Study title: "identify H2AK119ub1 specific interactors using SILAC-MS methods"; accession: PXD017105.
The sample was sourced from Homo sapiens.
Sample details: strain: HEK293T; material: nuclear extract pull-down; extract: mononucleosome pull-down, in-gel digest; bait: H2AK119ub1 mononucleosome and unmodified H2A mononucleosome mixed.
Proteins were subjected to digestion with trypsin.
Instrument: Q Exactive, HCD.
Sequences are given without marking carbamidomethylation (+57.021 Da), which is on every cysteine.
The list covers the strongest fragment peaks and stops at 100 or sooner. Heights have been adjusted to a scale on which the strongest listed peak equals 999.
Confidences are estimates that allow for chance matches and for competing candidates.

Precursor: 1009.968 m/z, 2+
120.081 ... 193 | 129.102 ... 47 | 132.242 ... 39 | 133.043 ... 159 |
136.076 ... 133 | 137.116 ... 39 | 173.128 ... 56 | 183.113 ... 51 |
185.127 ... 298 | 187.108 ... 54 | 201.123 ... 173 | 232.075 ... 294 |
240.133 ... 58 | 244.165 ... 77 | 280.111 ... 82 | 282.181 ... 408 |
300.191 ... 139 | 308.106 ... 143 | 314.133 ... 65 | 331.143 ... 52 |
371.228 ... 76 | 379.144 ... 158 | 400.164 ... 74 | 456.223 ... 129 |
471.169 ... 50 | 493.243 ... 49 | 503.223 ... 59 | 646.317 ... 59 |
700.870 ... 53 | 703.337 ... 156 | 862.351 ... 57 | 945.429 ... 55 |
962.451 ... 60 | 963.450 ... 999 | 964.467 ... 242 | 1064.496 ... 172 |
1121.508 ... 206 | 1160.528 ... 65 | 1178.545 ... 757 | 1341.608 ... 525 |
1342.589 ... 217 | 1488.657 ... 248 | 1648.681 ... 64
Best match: LSVACFYGGTPYGGQFER[Label:13C(6)15N(4)], 0.99
Theoretical neutral mass: 2017.9232 Da | Precursor neutral mass: 2017.921 Da | Residues the ladder does not order: L1-S2, P11-Y12, G14-E17
Matched peaks: imm F = 120.081 | imm C(cam) = 133.043 | imm Y = 136.076 | a2 = 173.128 | b2-H2O = 183.113 | y1 = 185.127 | int(SV) = 187.108 | b2 = 201.123 | int(AC) = 232.075 | int(CF-CO) = 280.111 | b3-H2O = 282.181 | b3 = 300.191 | int(CF) = 308.106 | int(VAC) = 331.143 | b4 = 371.228 | int(ACF) = 379.144 | int(CFY) = 471.169 | int(PYGGQ) = 503.223 | y5 = 646.317 | y6 = 703.337 | y8-H2O = 945.429 | y8 = 963.450 | y9 = 1064.496 | y10 = 1121.508 | y11-H2O = 1160.528 | y11 = 1178.545 | y12 = 1341.608 | y13 = 1488.657 | y14 = 1648.681